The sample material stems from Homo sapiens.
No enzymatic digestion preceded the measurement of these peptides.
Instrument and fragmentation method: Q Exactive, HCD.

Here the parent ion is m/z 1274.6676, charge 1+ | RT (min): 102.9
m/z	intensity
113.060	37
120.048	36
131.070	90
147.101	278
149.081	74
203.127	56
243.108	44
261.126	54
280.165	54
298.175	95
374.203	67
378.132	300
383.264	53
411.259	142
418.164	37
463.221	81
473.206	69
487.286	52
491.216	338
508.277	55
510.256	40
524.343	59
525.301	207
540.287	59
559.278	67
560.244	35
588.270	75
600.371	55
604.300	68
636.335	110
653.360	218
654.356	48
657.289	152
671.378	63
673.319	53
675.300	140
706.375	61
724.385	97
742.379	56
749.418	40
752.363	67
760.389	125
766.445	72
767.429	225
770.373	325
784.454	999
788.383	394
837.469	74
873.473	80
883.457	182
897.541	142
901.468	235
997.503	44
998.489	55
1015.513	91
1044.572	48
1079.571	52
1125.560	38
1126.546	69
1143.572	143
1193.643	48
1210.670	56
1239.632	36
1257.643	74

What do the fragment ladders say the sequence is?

In neutral form, the 1+ precursor at m/z 1274.6676 has a mass of 1273.660 Da.

Here is the y series, read from the C-terminus and starting from water plus a proton (19.018):
y 374.203: +355.185 = residues not identified by this step
y 487.286: +113.083 = L/I
y 600.371: +113.085 = L/I
y 784.454: +184.083 = a mass that would fit P + S
y 897.541: +113.087 = L/I
y 1044.572: +147.031 = M(+15.99)
From the end of the y ladder to the whole peptide (MH+): 230.10 = a mass that would fit E + T, or M + V

Series: b; read from: N-terminus; start: a proton (1.007):
b 378.132: +377.125 = residues not identified by this step
b 491.216: +113.084 = L/I
b 588.270: +97.054 = P
b 675.300: +87.030 = S
b 788.383: +113.083 = L/I
b 901.468: +113.085 = L/I
b 1015.513: +114.045 = N
b 1143.572: +128.059 = Q
Whole peptide (MH+, less water) minus the last b ion: 113.09 = L/I

Together the steps give <gap 230.10>M[+15.9949]LPSLLNQL, with each open stretch written as its mass. Any L could be I.

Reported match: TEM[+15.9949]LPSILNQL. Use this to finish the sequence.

230.10 = TE (calculated 230.090)
Total: 1273.659 Da calculated, 1273.660 Da from the precursor.

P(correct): 99%
Peak labels: 243.108 is NQ internal, 261.126 is M[+15.9949]L internal, 280.165 is LPS-H2O internal, 298.175 is LPS internal, 374.203 is y3, 378.132 is b3, 411.259 is LPSI internal, 463.221 is a4, 487.286 is y4, 491.216 is b4, 525.301 is PSILN internal, 588.270 is b5, 600.371 is y5, 653.360 is PSILNQ internal, 657.289 is b6-H2O, 675.300 is b6, 724.385 is b7-CH4SO, 760.389 is a7, 766.445 is y7-H2O, 767.429 is y7-NH3, 770.373 is b7-H2O, 784.454 is y7, 788.383 is b7, 837.469 is b8-CH4SO, 873.473 is a8, 883.457 is b8-H2O, 897.541 is y8, 901.468 is b8, 997.503 is b9-H2O, 998.489 is b9-NH3, 1015.513 is b9, 1044.572 is y9, 1079.571 is b10-CH4SO, 1125.560 is b10-H2O, 1126.546 is b10-NH3, 1143.572 is b10, 1210.670 is precursor-CH4SO, 1257.643 is precursor-NH3